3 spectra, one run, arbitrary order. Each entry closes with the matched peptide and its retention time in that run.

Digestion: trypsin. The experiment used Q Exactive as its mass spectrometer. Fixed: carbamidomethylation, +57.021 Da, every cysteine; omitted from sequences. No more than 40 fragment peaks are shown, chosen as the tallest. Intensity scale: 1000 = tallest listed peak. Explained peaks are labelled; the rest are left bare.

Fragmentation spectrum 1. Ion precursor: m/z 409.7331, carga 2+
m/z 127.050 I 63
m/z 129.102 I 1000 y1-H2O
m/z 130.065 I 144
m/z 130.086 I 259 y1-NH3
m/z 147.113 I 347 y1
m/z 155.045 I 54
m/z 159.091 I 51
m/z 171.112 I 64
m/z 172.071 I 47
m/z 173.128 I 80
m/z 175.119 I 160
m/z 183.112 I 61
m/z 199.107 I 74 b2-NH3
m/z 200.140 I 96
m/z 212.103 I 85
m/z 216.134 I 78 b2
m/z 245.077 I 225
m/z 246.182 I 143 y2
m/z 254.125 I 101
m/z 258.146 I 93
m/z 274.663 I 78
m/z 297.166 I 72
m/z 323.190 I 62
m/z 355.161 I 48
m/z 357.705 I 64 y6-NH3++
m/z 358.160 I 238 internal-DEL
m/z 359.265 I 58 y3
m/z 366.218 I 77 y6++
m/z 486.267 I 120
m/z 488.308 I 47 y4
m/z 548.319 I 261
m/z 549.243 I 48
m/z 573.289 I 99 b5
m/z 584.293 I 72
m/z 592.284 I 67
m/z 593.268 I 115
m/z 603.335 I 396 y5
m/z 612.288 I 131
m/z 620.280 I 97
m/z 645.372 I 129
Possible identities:
- SKDELVK (prob. 0.99)
Retention time: 11.3 min

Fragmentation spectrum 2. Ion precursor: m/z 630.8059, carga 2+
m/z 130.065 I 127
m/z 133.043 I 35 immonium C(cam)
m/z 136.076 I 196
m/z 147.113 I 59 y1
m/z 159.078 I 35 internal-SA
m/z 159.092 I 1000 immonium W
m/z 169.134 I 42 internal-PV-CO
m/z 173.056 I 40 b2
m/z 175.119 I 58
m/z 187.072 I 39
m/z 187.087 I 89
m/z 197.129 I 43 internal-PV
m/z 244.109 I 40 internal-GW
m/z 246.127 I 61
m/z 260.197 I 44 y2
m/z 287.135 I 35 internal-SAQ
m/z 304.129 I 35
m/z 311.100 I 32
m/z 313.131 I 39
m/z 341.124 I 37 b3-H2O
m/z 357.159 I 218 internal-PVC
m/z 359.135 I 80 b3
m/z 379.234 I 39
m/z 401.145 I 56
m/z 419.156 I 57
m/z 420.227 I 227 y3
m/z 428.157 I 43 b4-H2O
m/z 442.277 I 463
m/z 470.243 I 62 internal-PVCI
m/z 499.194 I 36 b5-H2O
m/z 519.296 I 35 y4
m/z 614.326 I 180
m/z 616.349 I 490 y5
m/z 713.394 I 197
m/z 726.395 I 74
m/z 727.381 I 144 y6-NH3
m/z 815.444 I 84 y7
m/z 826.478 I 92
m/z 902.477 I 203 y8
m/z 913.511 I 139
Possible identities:
- N[Deamidated]GWSAQPVCIK (prob. 0.98)
Retention time: 25.8 min

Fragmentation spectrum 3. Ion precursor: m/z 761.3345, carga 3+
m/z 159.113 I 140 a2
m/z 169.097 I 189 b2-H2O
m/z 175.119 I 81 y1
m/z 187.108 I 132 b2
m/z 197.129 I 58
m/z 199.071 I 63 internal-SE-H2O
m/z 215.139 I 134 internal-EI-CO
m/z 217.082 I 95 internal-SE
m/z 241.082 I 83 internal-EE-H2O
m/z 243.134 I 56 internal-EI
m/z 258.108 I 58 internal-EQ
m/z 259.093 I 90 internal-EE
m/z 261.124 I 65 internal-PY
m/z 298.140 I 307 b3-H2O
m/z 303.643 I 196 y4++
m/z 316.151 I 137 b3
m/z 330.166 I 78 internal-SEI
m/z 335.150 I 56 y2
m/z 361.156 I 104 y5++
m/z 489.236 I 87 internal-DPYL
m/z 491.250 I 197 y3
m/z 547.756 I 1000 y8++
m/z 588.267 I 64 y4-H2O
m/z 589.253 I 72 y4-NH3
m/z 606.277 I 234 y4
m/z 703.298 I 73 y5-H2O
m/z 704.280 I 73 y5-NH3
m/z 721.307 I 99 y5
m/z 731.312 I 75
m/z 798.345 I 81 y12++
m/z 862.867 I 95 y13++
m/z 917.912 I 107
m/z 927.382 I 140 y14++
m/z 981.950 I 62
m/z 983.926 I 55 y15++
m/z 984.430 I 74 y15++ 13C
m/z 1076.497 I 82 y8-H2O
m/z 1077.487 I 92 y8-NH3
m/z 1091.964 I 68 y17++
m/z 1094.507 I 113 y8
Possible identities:
- VSEIEEEQEDPYLN[Deamidated]DRCR (prob. 0.99)
Retention time: 22.1 min